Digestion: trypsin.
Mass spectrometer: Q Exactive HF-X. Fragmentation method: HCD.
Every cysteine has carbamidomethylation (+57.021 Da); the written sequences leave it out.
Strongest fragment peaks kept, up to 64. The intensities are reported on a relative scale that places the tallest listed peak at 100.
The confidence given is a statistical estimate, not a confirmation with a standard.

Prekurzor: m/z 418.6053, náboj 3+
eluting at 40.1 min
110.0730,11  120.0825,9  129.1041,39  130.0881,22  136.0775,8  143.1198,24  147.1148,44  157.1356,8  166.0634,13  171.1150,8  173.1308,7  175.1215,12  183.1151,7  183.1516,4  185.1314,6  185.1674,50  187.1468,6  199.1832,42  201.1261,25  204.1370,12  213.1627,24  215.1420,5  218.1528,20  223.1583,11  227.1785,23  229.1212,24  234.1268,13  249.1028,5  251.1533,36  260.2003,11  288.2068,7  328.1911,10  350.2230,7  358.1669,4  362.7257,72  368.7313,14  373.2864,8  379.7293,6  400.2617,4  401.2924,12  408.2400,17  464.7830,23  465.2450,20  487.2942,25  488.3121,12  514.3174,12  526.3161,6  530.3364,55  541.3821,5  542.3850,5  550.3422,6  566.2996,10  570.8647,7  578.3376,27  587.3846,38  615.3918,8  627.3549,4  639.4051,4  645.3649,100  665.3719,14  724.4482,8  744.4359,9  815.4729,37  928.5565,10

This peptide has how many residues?
Residue count: 12.

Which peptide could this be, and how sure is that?
ILVIAEKPSVGK, confident, 99%

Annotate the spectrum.
ion	m/z
y1-H2O	129.1041
y1-NH3	130.0881
y1	147.1148
a2	199.1832
y2	204.1370
b2	227.1785
y8++	408.2400
y9++	464.7830
y5	487.2942
y10++	514.3174
y11++	570.8647
y6	615.3918
y7	744.4359
y8	815.4729
y9	928.5565
Probably co-isolated: LHVDIIK (2+, m/z 419.27): b2 251.1533, y2 260.2003, b3 350.2230, y3 373.2864, y4 488.3121, b5 578.3376, y5 587.3846, y6 724.4482